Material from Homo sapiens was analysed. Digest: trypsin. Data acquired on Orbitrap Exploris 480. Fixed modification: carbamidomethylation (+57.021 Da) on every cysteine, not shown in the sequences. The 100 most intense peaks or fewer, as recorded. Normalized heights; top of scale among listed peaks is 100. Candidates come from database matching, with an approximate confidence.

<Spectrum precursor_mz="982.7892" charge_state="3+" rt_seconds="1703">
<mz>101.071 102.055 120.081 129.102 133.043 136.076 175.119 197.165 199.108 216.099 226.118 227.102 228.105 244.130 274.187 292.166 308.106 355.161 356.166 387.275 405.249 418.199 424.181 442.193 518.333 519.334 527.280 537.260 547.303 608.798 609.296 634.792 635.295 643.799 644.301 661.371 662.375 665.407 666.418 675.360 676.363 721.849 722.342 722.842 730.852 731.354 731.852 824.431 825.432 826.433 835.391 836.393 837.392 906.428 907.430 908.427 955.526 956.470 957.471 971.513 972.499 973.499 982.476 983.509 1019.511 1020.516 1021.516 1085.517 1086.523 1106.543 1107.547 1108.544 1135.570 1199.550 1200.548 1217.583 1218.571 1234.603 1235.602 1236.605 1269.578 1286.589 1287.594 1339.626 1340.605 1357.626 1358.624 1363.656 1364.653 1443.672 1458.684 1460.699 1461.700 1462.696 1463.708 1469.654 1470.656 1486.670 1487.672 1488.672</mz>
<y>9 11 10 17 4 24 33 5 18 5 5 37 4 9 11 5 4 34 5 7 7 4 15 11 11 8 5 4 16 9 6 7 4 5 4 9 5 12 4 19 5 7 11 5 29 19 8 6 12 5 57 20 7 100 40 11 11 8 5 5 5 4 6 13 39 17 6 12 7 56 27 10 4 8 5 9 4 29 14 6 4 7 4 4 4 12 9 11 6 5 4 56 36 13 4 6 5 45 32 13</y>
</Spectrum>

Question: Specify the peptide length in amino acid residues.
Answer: 24 amino acid residues.

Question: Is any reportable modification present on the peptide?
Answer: No, none to report.

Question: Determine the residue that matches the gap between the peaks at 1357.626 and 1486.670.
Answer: A residue mass of 129.043, that of glutamate (E), matches the observed gap of 129.044.

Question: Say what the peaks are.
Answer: 101.071 [immonium Q] | 102.055 [immonium E] | 120.081 [immonium F] | 133.043 [immonium C(cam)] | 136.076 [immonium Y] | 175.119 [y1] | 199.108 [internal EP-CO] | 216.099 [internal QS] | 227.102 [internal EP] | 228.105 [internal EP+i] | 274.187 [y2] | 292.166 [b2] | 308.106 [internal FC] | 355.161 [internal PEQ] | 356.166 [internal PEQ+i] | 387.275 [y3] | 405.249 [b3] | 418.199 [y6²⁺] | 442.193 [internal PEQS] | 518.333 [b4] | 519.334 [b4+i] | 547.303 [y4] | 608.798 [y10-H2O²⁺] | 609.296 [y10-H2O²⁺+i] | 634.792 [b10-H2O²⁺] | 635.295 [b10-H2O²⁺+i] | 643.799 [b10²⁺] | 644.301 [b10²⁺+i] | 665.407 [b5] | 675.360 [y5] | 676.363 [y5+i] | 721.849 [y12-H2O²⁺] | 722.342 [y12-NH3²⁺] | 722.842 [y12-NH3²⁺+i] | 730.852 [y12²⁺] | 731.354 [y12²⁺+i] | 731.852 [y12²⁺+2i] | 825.432 [b6] | 826.433 [b6+i] | 835.391 [y6] | 836.393 [y6+i] | 837.392 [y6+2i] | 906.428 [y7] | 907.430 [y7+i] | 908.427 [y7+2i] | 956.470 [b7] | 957.471 [b7+i] | 1019.511 [y8] | 1020.516 [y8+i] | 1021.516 [y8+2i] | 1085.517 [b8] | 1086.523 [b8+i] | 1106.543 [y9] | 1107.547 [y9+i] | 1108.544 [y9+2i] | 1199.550 [b9] | 1200.548 [b9+i] | 1217.583 [y10-NH3] | 1234.603 [y10] | 1235.602 [y10+i] | 1236.605 [y10+2i] | 1286.589 [b10] | 1287.594 [b10+i] | 1339.626 [b11-H2O] | 1340.605 [b11-NH3] | 1357.626 [b11] | 1358.624 [b11+i] | 1363.656 [y11] | 1364.653 [y11+i] | 1443.672 [y12-NH3] | 1460.699 [y12] | 1461.700 [y12+i] | 1462.696 [y12+2i] | 1463.708 [y12+3i] | 1469.654 [b12-NH3] | 1470.656 [b12-NH3+i] | 1486.670 [b12] | 1487.672 [b12+i] | 1488.672 [b12+2i]

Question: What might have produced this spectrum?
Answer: KYLLFCMENSAEPEQSLACQCLVR (99%)